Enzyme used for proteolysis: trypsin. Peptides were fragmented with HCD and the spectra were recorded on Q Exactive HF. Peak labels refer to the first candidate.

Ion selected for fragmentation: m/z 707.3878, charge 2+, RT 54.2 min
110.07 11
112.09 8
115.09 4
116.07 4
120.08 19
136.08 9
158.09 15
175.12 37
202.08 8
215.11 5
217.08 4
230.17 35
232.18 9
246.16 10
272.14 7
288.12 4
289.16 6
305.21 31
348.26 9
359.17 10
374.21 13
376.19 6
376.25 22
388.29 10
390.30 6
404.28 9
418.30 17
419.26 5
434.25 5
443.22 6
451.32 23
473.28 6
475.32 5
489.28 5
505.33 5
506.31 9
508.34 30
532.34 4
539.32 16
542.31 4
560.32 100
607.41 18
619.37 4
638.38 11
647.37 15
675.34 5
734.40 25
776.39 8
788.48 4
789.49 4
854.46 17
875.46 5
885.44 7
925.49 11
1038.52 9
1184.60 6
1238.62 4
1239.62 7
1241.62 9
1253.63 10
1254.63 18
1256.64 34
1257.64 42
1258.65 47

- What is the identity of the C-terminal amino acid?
  Arginine, symbol R.

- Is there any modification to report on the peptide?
  Yes, it carries a TMTpro tag on the N-terminus.

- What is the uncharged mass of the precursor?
  Neutral mass = 2 × (m/z − 1.00728) = 1412.761 Da.

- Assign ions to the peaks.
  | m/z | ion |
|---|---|
| 112.09 | immonium R-NH3 |
| 136.08 | immonium Y |
| 158.09 | y1-NH3 |
| 175.12 | y1 |
| 202.08 | internal SGG |
| 215.11 | y2-NH3 |
| 272.14 | y3-NH3 |
| 288.12 | internal TDA |
| 289.16 | y3 |
| 305.21 | intact tag |
| 348.26 | a1 |
| 359.17 | y4-NH3 |
| 376.19 | y4 |
| 376.25 | b1 |
| 489.28 | y5 |
| 539.32 | b2 |
| 542.31 | y6-H2O |
| 560.32 | y6 |
| 638.38 | b3 |
| 675.34 | y7 |
| 776.39 | y8 |
| 854.46 | b5 |
| 875.46 | y9 |
| 925.49 | b6 |
| 1038.52 | y10 |

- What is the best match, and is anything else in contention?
  (tmtpro)-AYVTDALSGGR
Match confidence: 0.99

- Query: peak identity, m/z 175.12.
  The peak at m/z 175.12 is the ion y1, which here means the last residue (R), charge 1+.

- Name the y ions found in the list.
  y1, y3, y4, y5, y6, y7, y8, y9 and y10.

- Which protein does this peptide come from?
  Protein TIC110, chloroplastic (TIC110, Q8LPR9), residues 429 to 439 (shared; other genes: 3).

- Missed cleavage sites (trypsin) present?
  It has none.